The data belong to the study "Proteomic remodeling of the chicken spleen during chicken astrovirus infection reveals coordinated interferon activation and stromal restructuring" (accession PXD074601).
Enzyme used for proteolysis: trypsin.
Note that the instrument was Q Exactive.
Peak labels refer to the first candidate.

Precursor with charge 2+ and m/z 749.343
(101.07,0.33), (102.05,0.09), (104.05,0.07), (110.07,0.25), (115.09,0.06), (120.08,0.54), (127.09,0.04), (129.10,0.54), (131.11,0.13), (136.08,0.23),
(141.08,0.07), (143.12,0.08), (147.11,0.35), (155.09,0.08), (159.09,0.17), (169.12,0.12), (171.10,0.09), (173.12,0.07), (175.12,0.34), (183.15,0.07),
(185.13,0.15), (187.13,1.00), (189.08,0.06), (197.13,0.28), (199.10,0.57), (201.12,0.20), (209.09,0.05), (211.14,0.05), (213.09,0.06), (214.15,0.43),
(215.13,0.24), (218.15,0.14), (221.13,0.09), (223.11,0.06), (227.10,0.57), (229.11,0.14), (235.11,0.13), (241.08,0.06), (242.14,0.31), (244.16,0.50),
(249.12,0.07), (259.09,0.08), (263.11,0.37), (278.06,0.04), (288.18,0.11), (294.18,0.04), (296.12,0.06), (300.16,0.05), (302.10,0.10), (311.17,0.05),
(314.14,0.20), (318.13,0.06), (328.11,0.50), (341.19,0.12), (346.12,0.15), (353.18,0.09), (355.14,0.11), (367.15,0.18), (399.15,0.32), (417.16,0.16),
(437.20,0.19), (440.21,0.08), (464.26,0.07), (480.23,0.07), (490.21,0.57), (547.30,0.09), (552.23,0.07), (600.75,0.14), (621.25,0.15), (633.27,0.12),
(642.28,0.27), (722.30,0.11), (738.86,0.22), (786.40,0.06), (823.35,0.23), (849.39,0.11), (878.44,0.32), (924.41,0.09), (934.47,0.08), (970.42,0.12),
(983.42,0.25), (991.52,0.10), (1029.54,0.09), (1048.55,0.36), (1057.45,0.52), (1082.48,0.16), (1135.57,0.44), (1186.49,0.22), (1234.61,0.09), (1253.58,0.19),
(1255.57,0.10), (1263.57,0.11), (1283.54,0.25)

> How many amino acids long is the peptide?
Number of residues: 13.

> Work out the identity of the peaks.
104.05 imm M; 120.08 imm F; 197.13 b(2)-H2O; 294.18 b(3)-H2O; 490.21 y(4); 621.25 y(5); 633.27 y(11)-H2O²⁺; 642.28 y(11)²⁺; 722.30 y(6); 823.35 y(7); 970.42 y(8); 1057.45 y(9); 1186.49 y(10); 1283.54 y(11)

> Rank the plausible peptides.
#1 TLPESFTTMPC[+45.9877]PK, secure